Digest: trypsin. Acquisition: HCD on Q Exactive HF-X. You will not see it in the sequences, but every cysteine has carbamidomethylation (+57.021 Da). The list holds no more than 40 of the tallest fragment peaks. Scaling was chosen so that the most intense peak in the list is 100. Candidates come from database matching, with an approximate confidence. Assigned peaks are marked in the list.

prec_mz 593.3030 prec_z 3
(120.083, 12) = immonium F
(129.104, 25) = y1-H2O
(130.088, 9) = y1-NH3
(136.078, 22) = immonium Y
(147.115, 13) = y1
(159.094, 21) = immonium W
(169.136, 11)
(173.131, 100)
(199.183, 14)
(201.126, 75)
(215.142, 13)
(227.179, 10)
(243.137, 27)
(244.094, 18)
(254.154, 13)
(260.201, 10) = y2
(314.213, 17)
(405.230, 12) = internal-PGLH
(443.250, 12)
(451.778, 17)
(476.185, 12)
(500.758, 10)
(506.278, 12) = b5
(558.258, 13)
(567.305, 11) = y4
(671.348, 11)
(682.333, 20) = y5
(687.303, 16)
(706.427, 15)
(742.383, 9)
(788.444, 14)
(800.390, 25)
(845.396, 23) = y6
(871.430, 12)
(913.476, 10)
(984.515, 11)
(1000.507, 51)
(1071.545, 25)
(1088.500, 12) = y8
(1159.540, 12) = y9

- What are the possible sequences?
  TPGLHIAGWYDCFLK, very high, 99%

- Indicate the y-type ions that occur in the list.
  y1, y2, y4, y5, y6, y8 and y9.